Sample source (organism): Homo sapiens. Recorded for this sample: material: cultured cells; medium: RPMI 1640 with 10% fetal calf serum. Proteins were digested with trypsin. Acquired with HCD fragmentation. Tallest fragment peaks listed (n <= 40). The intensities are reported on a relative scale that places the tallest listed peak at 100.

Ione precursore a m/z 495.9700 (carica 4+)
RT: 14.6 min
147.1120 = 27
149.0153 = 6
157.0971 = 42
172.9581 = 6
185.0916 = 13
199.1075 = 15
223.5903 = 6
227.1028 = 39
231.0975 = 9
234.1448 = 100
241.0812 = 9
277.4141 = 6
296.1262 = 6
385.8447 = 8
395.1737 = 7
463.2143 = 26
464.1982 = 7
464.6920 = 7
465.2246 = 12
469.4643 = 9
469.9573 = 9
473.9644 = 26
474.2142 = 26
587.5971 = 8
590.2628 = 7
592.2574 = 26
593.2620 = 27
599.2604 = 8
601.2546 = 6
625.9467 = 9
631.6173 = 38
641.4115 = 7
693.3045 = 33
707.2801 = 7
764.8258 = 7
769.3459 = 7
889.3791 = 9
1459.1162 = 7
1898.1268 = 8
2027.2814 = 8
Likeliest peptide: SPEETEKDKNETENDSK as its M+1 isotope (85%) / SPEETEKDKN[+0.9840]ETENDSK (5%)
PTMs: none
Matched intensity: 76%
Bond coverage: 9 of 16
Species: Homo sapiens
Measured neutral mass: 1979.851 Da (M+1 peak)
Order not shown by the fragments: T5-K7, D8-E11, N14-D15
Fragment ions (best match):
y_1: 147.11
y_2: 234.14
y_4: 463.21
y_5: 592.26
y_6: 693.30
y_10²⁺: 590.26
y_13²⁺: 769.35
y_15³⁺: 599.26
y_16³⁺: 631.62
y_16⁴⁺: 473.96
b_2: 185.09
y_15-H2O²⁺: 889.38
b_3-H2O: 296.13
a_2: 157.10
internal PE-CO: 199.11
internal PE: 227.10
internal ET: 231.10
y_16⁴⁺ isotope: 474.21
y_5 isotope: 593.26